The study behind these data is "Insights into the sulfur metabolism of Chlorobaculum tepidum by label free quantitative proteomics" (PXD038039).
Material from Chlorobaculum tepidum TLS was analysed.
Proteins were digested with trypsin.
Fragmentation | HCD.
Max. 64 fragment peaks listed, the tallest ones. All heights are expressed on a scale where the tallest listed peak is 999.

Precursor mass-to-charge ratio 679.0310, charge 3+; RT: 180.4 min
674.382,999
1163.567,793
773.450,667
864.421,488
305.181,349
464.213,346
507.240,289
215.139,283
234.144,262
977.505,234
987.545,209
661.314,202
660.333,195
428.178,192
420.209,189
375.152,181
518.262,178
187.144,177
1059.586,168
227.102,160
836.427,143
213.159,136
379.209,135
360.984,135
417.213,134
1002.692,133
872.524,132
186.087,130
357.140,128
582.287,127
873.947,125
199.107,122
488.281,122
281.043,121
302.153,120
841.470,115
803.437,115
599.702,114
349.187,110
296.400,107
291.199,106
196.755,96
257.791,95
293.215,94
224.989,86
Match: AGPENFLLLADVVGANATLK plus a sodium ion in place of a proton (+21.982 Da), site not determined
Reliability: uncertain, 40%
Not ruled out: something else [uncertain, 60%]
Fragment matches:
674.382,999 = y7
1163.567,793 = b11
773.450,667 = y8
864.421,488 = b8
305.181,349 = unknown
464.213,346 = unknown
507.240,289 = unknown
215.139,283 = unknown
234.144,262 = unknown
977.505,234 = b9
987.545,209 = y10
661.314,202 = unknown
660.333,195 = unknown
428.178,192 = unknown
420.209,189 = unknown
375.152,181 = unknown
518.262,178 = unknown
187.144,177 = unknown
1059.586,168 = unknown
227.102,160 = unknown
836.427,143 = a8
213.159,136 = unknown
379.209,135 = unknown
360.984,135 = unknown
417.213,134 = unknown
1002.692,133 = unknown
872.524,132 = y9
186.087,130 = unknown
357.140,128 = unknown
582.287,127 = unknown
873.947,125 = unknown
199.107,122 = unknown
488.281,122 = unknown
281.043,121 = unknown
302.153,120 = unknown
841.470,115 = unknown
803.437,115 = unknown
599.702,114 = unknown
349.187,110 = unknown
296.400,107 = unknown
291.199,106 = unknown
196.755,96 = unknown
257.791,95 = unknown
293.215,94 = unknown
224.989,86 = unknown